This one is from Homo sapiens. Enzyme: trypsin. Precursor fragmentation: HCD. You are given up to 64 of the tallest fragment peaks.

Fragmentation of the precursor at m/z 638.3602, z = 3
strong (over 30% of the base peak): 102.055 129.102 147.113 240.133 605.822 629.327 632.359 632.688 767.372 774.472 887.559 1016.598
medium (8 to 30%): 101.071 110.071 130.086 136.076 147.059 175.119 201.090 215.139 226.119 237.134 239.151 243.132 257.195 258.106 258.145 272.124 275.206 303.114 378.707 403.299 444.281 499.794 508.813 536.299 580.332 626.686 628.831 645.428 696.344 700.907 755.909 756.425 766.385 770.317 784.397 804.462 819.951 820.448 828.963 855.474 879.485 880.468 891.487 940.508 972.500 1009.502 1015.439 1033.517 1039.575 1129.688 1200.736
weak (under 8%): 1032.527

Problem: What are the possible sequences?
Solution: QKQQEAALELEELKKK, probability 99%

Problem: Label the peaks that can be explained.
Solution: a(1) at 101.071, E immonium at 102.055, y(1)-H2O at 129.102, y(1)-NH3 at 130.086, y(1) at 147.113, b(2)-H2O at 239.151, b(2)-NH3 at 240.133, y(2)-H2O at 257.195, int. EAA at 272.124, y(2) at 275.206, y(3) at 403.299, y(7)++ at 444.281, y(8)-H2O++ at 499.794, y(8)++ at 508.813, parent-H2O+++ at 632.359, parent-NH3+++ at 632.688, y(5) at 645.428, b(6)-NH3 at 696.344, y(12)++ at 700.907, y(13)-NH3++ at 756.425, b(7)-H2O at 766.385, b(7)-NH3 at 767.372, y(6) at 774.472, b(7) at 784.397, b(14)++ at 819.951, y(14)-NH3++ at 820.448, y(14)++ at 828.963, b(8)-H2O at 879.485, b(8)-NH3 at 880.468, y(7) at 887.559, b(9)-NH3 at 1009.502, y(8) at 1016.598, y(9) at 1129.688, y(10) at 1200.736

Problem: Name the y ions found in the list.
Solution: y1, y2, y3, y5, y6, y7, y8, y9, y10, y12 and y14.